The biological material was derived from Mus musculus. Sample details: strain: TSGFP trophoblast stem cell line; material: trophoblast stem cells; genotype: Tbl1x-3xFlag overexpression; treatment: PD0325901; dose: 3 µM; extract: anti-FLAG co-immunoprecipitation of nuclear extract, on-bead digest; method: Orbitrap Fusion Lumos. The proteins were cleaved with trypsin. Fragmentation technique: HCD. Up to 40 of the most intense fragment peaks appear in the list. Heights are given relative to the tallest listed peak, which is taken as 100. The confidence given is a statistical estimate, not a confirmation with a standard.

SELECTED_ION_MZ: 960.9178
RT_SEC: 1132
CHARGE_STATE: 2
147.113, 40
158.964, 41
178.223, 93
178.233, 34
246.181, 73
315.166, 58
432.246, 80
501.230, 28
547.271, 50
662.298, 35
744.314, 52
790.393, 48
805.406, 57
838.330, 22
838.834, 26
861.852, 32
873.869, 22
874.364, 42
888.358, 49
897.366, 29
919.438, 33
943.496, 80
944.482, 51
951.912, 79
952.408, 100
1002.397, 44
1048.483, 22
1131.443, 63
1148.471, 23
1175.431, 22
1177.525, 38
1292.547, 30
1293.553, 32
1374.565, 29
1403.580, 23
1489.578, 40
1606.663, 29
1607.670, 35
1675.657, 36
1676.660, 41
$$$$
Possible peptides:
1. KADGEQDEEEKDDGEVK - 99%
PTMs: none | Elemental formula: C76H121N21O37 | Mass error: -1.1 ppm | Intensity explained: 70% | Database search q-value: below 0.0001
Matched peaks:
- y1, 147.113
- y2, 246.181
- y4, 432.246
- y5, 547.271
- y6, 662.298
- y7, 790.393
- y8, 919.438
- y9, 1048.483
- y10, 1177.525
- y11, 1292.547
- y14, 1606.663
- b3, 315.166
- b5, 501.230
- b7, 744.314
- b9, 1002.397
- b10, 1131.443
- b12, 1374.565
- b13, 1489.578
- b15, 1675.657
- b15++, 838.330
- y12-NH3, 1403.580
- y16-NH3++, 888.358
- precursor-H2O++, 951.912
- precursor-NH3++, 952.408
- b15++ isotope, 838.834
- y11 isotope, 1293.553
- y14 isotope, 1607.670
- b15 isotope, 1676.660